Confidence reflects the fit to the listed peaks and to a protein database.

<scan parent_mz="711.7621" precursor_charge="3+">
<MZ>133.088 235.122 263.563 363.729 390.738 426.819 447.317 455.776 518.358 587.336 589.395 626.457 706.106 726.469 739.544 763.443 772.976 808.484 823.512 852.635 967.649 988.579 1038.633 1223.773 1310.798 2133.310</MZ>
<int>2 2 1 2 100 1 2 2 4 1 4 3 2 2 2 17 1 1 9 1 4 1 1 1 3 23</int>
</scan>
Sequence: (+229.16)-VALLLLDQGASPHAAAK(+229.16)
Assignment confidence: fairly confident, 90%
Chemical formula: C91[13C]8H167N23[15N]2O26; Calculated mass: 2132.2723 Da; Share of listed intensity explained: 33%; Protein: Ankyrin-3 (Ank3, G5E8K5); Protein positions: 596-612; Organism: Mus musculus; Order not shown by the fragments: V1-L4, Q8-A10, A16-K17
Annotation:
363.729 y5 2+
447.317 y2
455.776 y7 2+
518.358 y3
589.395 y4
626.457 b4
706.106 precursor-NH3 3+
739.544 b5
772.976 b13 2+
808.484 b14 2+
823.512 y6
852.635 b6
967.649 b7
1223.773 b10
1310.798 b11
2133.310 precursor

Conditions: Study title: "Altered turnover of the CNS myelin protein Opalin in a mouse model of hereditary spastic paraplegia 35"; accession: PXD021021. Taxon: Mus musculus. Sample details: material: brain myelin; mixed conditions: wild type and FA2H knockout at 6, 13 and 17 months. Proteins were digested with trypsin. Measurements were performed with LTQ Orbitrap Velos as the instrument. Fragments with a clear isotope pattern were recalculated as singly charged ions.